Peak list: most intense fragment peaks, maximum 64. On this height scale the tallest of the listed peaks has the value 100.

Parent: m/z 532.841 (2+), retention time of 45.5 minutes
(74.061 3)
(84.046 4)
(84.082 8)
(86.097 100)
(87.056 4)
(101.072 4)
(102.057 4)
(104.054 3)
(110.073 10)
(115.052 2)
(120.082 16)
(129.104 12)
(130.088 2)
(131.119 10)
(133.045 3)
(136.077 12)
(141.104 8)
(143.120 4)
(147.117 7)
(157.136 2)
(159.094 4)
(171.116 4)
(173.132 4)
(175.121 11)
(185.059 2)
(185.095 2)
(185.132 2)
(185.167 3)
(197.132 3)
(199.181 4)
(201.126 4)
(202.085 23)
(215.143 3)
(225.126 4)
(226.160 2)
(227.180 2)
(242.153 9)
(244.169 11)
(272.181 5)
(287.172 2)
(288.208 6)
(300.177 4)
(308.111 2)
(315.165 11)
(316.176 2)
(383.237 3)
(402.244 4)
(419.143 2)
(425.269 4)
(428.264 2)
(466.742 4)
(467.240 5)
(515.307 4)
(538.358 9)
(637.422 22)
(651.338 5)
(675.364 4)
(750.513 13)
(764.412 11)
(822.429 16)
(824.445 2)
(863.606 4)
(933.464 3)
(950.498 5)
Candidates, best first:
* SNLIVLHLR, probability 99%
PTMs: none
Calculated mass: 1063.6502 Da
Backbone bonds with an ion: 7 of 8
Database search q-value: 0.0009
Source protein: DNA replication licensing factor MCM6 (MCM6, Q14566)
Position in protein: 724-732
Taxon: Homo sapiens
Observed mass: 1063.667 Da
Cleavage: one end was not made by the enzyme
Residues whose order the peaks leave open: S1-N2
Peak annotations: 175.121 [y1 +R], 288.208 [y2 +L], 425.269 [y3 +H], 538.358 [y4 +L], 637.422 [y5 +V], 750.513 [y6 +I], 863.606 [y7 +L], 202.085 [b2 +SN], 315.165 [b3 +L], 428.264 [b4 +I], 185.059 [b2-NH3], 287.172 [a3], 199.181 [int LI-CO], 227.180 [int LI], 86.097 [L/I immonium], 87.056 [N immonium], 110.073 [H immonium]

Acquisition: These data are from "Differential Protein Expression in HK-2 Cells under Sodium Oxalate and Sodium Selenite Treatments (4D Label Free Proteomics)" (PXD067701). The sample under study is from Homo sapiens. Proteins were subjected to digestion with trypsin. Mass spectrometer: Q Exactive. Fragmentation method: HCD.